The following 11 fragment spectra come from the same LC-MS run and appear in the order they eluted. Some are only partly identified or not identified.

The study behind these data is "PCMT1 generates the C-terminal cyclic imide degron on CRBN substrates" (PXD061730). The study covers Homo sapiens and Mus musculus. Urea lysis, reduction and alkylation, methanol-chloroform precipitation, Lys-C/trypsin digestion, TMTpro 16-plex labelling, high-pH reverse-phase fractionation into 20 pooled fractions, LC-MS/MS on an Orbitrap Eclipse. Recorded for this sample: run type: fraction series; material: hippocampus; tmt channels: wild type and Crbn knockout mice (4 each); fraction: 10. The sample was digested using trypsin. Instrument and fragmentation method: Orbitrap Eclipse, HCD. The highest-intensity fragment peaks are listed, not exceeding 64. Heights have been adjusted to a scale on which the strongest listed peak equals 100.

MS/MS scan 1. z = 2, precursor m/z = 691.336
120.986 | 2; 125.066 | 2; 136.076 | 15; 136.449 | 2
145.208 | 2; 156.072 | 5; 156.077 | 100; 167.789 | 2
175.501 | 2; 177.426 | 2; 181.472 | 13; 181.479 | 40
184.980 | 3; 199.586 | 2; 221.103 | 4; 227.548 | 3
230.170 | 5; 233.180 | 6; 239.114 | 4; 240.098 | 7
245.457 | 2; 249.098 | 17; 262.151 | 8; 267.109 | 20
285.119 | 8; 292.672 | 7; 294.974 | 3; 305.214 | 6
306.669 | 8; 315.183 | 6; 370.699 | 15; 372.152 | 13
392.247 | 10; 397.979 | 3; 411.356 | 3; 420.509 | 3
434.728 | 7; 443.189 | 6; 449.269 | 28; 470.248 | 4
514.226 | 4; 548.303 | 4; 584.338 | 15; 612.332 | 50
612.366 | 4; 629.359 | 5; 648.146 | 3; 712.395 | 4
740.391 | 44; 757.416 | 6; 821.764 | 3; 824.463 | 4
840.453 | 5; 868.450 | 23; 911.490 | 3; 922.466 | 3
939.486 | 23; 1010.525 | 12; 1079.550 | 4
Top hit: (tmtpro)-SGYQQAASEH 99%
Interpreted peaks: Y immonium 136.076 | y1+ 156.077 | y2-H2O+ 267.109 | y2+ 285.119 | intact tag 305.214 | y3+ 372.152 | b1+ 392.247 | y4+ 443.189 | b2+ 449.269 | y5+ 514.226 | a3+ 584.338 | b3+ 612.332 | a4+ 712.395 | b4+ 740.391 | a5+ 840.453 | b5+ 868.450 | a6+ 911.490 | b6-NH3+ 922.466 | b6+ 939.486 | b7+ 1010.525 | b8-H2O+ 1079.550

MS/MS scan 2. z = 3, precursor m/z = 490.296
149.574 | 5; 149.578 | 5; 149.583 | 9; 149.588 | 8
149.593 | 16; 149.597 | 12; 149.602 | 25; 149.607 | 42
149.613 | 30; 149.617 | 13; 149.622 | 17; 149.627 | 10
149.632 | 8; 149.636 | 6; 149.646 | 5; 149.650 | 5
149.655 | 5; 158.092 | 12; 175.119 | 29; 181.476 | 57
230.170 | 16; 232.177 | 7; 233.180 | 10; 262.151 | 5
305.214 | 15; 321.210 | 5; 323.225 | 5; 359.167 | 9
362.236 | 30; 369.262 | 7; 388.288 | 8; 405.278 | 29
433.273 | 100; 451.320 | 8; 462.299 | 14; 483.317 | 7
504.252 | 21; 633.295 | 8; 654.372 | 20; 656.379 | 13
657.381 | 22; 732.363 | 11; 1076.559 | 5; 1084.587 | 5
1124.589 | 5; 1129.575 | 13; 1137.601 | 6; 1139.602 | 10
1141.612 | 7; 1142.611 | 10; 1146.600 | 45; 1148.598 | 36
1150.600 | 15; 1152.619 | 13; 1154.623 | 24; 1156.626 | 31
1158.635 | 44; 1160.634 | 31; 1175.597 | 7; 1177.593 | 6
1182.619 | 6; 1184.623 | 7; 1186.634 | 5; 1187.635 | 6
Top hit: (tmtpro)-K(tmtpro)VEQNSR 85%; else other 15%
Interpreted peaks: y1-NH3+ 158.092 | y1+ 175.119 | y2+ 262.151 | intact tag 305.214 | y3-NH3+ 359.167 | b1++ 369.262 | b3++ 483.317 | y4+ 504.252 | y5+ 633.295 | y6+ 732.363

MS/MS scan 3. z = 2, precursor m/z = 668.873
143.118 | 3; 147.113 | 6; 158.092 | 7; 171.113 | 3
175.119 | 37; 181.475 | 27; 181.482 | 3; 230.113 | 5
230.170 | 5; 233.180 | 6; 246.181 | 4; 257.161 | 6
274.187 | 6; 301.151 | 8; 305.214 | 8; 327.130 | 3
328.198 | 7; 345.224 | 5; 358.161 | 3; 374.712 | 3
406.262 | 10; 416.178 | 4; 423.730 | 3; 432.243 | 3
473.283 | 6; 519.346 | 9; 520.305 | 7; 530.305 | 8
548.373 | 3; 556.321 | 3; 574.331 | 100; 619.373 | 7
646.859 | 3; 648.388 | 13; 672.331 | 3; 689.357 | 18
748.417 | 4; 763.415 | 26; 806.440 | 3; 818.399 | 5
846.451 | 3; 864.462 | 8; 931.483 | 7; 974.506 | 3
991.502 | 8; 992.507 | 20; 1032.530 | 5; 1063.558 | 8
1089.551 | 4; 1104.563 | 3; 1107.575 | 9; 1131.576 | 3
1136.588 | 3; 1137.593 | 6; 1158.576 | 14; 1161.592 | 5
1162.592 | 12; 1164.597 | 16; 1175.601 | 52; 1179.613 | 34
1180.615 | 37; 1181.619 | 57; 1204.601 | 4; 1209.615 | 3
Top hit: (tmtpro)-TLEDTQAVR 99%
Interpreted peaks: AV-CO internal 143.118 | y1-NH3+ 158.092 | AV internal 171.113 | y1+ 175.119 | TQ internal 230.113 | y2-NH3+ 257.161 | y2+ 274.187 | TQA internal 301.151 | intact tag 305.214 | y3-NH3+ 328.198 | y3+ 345.224 | LED internal 358.161 | b1+ 406.262 | DTQA internal 416.178 | y4+ 473.283 | b2+ 519.346 | y5-H2O+ 556.321 | y5+ 574.331 | b3+ 648.388 | y6-NH3+ 672.331 | y6+ 689.357 | b4+ 763.415 | y7+ 818.399 | b5-H2O+ 846.451 | b5+ 864.462 | y8+ 931.483 | b6-H2O+ 974.506 | b7+ 1063.558

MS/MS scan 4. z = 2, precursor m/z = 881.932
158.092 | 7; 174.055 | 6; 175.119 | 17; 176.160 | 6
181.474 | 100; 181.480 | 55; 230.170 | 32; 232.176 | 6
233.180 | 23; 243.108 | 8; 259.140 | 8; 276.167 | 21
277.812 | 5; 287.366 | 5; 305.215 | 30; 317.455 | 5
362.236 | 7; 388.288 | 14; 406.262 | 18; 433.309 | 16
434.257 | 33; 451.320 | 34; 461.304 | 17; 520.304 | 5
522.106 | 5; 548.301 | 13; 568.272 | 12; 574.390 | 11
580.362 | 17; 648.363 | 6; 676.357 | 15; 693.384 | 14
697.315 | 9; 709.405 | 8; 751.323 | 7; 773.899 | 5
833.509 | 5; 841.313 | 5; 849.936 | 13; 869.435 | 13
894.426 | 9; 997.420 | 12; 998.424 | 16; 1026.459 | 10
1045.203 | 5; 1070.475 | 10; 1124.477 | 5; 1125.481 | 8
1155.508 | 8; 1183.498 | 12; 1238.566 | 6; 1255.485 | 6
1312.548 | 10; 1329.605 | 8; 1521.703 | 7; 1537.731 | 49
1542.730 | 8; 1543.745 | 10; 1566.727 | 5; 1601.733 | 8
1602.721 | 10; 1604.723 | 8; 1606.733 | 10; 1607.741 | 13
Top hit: (tmtpro)-ENQW(diox)C(cam)EEK(tmtpro) 90%
Interpreted peaks: intact tag 305.215 | a1+ 406.262 | y1-H2O+ 433.309 | b1+ 434.257 | y1+ 451.320 | a2+ 520.304 | b2+ 548.301 | y2+ 580.362 | a3+ 648.363 | b3+ 676.357 | y3+ 709.405 | y4+ 869.435 | b4+ 894.426 | y5-NH3+ 1070.475 | a6+ 1155.508 | b6+ 1183.498 | b7+ 1312.548 | y7+ 1329.605

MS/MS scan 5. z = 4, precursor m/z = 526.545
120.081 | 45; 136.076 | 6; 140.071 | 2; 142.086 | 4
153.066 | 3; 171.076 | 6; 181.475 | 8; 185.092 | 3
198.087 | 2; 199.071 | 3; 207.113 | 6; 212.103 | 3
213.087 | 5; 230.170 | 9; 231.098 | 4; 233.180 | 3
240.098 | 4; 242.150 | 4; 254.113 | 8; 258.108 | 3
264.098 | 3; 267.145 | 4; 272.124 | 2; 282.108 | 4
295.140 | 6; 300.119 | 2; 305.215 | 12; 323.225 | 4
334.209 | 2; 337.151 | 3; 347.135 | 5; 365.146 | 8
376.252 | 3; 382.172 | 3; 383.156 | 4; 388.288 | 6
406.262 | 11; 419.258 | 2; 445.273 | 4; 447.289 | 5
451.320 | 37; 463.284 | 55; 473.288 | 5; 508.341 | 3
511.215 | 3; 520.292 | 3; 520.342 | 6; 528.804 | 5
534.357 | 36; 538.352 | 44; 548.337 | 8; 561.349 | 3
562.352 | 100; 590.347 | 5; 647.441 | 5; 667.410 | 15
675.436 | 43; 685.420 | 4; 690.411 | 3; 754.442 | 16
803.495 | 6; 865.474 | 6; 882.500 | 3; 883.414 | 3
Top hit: no peptide assigned

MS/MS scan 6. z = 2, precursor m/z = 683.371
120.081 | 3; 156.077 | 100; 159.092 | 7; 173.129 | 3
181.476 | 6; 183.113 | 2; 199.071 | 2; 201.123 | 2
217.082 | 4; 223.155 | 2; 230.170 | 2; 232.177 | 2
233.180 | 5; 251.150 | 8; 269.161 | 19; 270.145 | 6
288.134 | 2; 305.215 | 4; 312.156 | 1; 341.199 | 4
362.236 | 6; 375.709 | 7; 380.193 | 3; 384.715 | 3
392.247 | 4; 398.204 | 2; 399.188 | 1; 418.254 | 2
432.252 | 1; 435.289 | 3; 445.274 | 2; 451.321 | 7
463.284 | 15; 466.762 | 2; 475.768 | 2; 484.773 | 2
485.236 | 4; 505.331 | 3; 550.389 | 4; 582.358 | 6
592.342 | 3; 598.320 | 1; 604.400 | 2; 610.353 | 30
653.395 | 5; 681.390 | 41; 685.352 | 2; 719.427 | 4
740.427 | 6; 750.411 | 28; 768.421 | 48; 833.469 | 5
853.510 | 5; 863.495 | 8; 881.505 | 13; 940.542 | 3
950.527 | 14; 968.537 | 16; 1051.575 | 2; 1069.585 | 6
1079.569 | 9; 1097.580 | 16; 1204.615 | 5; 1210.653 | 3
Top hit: (tmtpro)-GTFASLSELH 99%
Interpreted peaks: F immonium 120.081 | y1+ 156.077 | SL-CO internal 173.129 | SL-H2O internal 183.113 | SE-H2O internal 199.071 | SL internal 201.123 | SE internal 217.082 | y2-H2O+ 251.150 | y2+ 269.161 | intact tag 305.215 | b1+ 362.236 | y3-H2O+ 380.193 | y3+ 398.204 | a2+ 435.289 | b2-H2O+ 445.274 | b2+ 463.284 | y4+ 485.236 | a3+ 582.358 | b3-H2O+ 592.342 | y5+ 598.320 | b3+ 610.353 | a4+ 653.395 | b4+ 681.390 | y6+ 685.352 | a5+ 740.427 | b5-H2O+ 750.411 | b5+ 768.421 | a6+ 853.510 | b6-H2O+ 863.495 | b6+ 881.505 | a7+ 940.542 | b7-H2O+ 950.527 | b7+ 968.537 | a8+ 1069.585 | b8-H2O+ 1079.569 | b8+ 1097.580

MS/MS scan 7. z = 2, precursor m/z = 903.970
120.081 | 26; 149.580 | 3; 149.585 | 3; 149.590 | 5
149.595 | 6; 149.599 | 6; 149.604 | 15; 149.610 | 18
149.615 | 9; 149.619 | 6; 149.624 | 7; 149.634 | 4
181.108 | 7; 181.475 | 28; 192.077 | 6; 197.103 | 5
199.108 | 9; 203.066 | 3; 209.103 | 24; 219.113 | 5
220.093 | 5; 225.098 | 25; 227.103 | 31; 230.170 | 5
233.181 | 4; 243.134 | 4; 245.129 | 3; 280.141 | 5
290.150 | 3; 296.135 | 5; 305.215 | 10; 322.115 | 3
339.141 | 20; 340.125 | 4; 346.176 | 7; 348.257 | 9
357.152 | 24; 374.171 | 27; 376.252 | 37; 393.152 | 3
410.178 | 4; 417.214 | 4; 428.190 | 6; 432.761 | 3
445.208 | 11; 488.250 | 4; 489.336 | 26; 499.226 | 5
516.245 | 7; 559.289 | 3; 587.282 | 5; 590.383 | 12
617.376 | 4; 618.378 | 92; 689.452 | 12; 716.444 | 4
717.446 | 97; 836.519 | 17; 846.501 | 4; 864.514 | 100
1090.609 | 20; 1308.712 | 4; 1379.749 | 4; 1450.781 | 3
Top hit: (tmtpro)-ALEVFPEFAAAHSN 99%
Interpreted peaks: F immonium 120.081 | AH-CO internal 181.108 | HS-CO internal 197.103 | PE-CO internal 199.108 | y2-NH3+ 203.066 | AH internal 209.103 | FA internal 219.113 | y2+ 220.093 | HS internal 225.098 | PE internal 227.103 | LE internal 243.134 | FP internal 245.129 | AAH internal 280.141 | FAA internal 290.150 | AHS internal 296.135 | intact tag 305.215 | y3-H2O+ 339.141 | y3-NH3+ 340.125 | a1+ 348.257 | y3+ 357.152 | FPE internal 374.171 | b1+ 376.252 | y4-H2O+ 410.178 | y4+ 428.190 | PEFA internal 445.208 | b2+ 489.336 | y5+ 499.226 | PEFAA internal 516.245 | PEFAAA internal 587.282 | a3+ 590.383 | b3+ 618.378 | a4+ 689.452 | b4+ 717.446 | a5+ 836.519 | b5-H2O+ 846.501 | b5+ 864.514 | b7+ 1090.609 | b9+ 1308.712 | b10+ 1379.749 | b11+ 1450.781

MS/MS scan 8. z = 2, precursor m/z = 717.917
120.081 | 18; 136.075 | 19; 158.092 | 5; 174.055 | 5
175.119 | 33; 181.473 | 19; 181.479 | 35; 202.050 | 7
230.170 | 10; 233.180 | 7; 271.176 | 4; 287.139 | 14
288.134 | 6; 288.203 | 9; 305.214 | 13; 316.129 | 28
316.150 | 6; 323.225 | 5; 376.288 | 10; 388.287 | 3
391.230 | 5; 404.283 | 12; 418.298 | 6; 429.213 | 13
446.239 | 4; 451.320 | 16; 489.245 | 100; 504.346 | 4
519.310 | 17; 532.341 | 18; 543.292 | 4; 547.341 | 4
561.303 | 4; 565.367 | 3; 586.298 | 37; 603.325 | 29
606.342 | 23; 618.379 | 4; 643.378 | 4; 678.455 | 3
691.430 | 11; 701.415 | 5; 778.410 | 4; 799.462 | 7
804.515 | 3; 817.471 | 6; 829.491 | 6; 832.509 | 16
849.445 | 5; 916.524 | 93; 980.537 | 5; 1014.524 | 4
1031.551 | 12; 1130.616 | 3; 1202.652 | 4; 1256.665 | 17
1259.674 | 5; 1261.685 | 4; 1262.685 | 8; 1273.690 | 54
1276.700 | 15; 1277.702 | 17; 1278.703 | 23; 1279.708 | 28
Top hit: (tmtpro)-VDSLIPW(diox)IR 90%
Interpreted peaks: y1-NH3+ 158.092 | y1+ 175.119 | y2-NH3+ 271.176 | PW(diox)-CO internal 288.134 | y2+ 288.203 | intact tag 305.214 | PW(diox) internal 316.129 | DSL internal 316.150 | a1+ 376.288 | b1+ 404.283 | IPW(diox) internal 429.213 | y3-NH3+ 489.245 | b2+ 519.310 | y4-NH3+ 586.298 | y4+ 603.325 | b3+ 606.342 | b4-H2O+ 701.415 | a5+ 804.515 | y6+ 829.491 | b5+ 832.509 | y7+ 916.524 | y8-NH3+ 1014.524 | y8+ 1031.551

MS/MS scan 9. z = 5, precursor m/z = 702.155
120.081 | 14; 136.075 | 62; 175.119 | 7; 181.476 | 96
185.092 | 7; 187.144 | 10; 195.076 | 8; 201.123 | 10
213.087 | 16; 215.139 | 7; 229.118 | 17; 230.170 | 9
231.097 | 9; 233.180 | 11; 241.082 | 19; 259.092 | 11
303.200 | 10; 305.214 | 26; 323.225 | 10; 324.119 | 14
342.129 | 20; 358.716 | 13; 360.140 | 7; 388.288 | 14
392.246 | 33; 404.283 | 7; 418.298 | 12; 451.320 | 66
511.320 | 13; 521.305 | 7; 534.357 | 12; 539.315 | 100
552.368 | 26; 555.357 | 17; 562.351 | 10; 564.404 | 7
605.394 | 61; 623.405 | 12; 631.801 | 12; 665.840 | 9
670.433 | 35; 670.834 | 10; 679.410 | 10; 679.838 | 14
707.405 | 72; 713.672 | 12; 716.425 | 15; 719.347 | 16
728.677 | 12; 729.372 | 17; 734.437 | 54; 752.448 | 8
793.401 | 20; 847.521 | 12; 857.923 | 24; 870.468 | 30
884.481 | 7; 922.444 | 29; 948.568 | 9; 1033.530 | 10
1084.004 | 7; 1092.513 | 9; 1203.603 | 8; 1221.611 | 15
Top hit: unassigned

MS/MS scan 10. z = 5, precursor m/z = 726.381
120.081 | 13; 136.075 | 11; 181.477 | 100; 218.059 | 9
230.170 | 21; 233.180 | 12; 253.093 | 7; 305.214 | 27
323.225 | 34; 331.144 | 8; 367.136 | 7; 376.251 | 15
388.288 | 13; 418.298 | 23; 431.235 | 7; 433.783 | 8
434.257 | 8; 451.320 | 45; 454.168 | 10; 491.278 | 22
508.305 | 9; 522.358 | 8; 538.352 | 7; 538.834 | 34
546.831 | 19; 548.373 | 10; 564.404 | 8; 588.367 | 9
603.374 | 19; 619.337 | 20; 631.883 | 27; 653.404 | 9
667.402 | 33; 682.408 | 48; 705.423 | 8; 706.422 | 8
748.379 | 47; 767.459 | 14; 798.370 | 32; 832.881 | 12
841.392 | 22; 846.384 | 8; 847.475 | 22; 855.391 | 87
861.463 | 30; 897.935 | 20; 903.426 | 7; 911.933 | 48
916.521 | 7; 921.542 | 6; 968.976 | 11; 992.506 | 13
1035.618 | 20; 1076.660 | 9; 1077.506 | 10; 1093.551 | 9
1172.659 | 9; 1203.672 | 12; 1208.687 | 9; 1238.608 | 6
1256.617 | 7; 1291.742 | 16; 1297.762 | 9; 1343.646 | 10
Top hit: (tmtpro)-ADQELMTYSHDNIIC(cam)GITSVSFSK(tmtpro)SGR as its M+3 isotope 90%
Interpreted peaks: F immonium 120.081 | Y immonium 136.075 | intact tag 305.214 | IC(cam)G internal 331.144 | HDN internal 367.136 | b1+ 376.251 | SHDN internal 454.168 | b2+ 491.278 | b3+ 619.337 | b4+ 748.379 | b11++ 798.370 | b12-H2O++ 846.384 | b12++ 855.391 | b5+ 861.463 | b13-NH3++ 903.426 | b13++ 911.933 | b6+ 992.506 | b7+ 1093.551 | b8-H2O+ 1238.608 | b8+ 1256.617 | b9+ 1343.646

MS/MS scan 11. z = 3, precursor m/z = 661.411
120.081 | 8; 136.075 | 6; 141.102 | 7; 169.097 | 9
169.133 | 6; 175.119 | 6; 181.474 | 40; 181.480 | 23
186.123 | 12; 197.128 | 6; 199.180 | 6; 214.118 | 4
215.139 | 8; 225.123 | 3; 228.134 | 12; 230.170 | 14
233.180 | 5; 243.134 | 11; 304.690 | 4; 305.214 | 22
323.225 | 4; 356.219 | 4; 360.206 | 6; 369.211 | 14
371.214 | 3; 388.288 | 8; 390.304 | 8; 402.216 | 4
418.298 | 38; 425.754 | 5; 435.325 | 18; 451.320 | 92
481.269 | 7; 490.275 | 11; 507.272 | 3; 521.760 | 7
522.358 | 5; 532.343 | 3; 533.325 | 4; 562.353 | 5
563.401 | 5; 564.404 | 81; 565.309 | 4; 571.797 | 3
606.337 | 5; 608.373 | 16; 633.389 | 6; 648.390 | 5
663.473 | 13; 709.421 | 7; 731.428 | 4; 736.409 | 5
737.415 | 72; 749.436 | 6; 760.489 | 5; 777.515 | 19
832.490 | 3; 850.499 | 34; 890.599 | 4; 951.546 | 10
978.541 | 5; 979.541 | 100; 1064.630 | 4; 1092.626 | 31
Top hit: (tmtpro)-IW(kyn)ELELINVLK(tmtpro) 90%
Interpreted peaks: NV-CO internal 186.123 | NV internal 214.118 | EL-CO internal 215.139 | EL-H2O internal 225.123 | IN internal 228.134 | EL internal 243.134 | intact tag 305.214 | LEL internal 356.219 | a1+ 390.304 | b1+ 418.298 | y1+ 451.320 | y2+ 564.404 | b2+ 608.373 | y3+ 663.473 | a3+ 709.421 | b3+ 737.415 | y4-NH3+ 760.489 | y4+ 777.515 | b4-H2O+ 832.490 | b4+ 850.499 | y5+ 890.599 | a5+ 951.546 | b5+ 979.541 | a6+ 1064.630 | b6+ 1092.626